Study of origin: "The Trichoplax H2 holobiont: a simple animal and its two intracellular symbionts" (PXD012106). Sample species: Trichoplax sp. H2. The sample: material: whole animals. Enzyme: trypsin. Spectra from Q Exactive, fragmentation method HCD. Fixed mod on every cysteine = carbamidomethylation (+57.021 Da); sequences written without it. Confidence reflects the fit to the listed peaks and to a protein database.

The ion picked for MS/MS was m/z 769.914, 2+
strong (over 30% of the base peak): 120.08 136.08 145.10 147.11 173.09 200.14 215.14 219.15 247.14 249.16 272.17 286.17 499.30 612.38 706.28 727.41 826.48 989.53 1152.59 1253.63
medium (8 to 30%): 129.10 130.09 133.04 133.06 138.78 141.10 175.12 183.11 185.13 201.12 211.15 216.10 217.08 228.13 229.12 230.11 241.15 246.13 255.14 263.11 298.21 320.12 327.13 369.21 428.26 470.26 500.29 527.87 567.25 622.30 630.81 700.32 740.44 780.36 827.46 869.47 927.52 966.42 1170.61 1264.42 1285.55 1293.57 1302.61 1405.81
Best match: TALTYYVDIAGVPR, 99%
Molecular formula: C71H111N17O21; Share of listed intensity explained: 54%; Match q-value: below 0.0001; Precursor neutral mass: 1537.813 Da; Residues whose order the peaks leave open: T1-A2, G11-V12
Fragment ions:
immonium Y: 136.08
b2: 173.09
y2: 272.17
y8: 826.48
y7: 727.41
y10: 1152.59
y11: 1253.63
y9: 989.53
b3: 286.17
y6: 612.38
a2: 145.10
y5: 499.30
int. LT: 215.14
int. DI: 229.12
y4: 428.26
y1: 175.12
b4-H2O: 369.21
int. AGV: 228.13
y2-NH3: 255.14
int. AL: 185.13
int. DI-CO: 201.12
int. YY: 327.13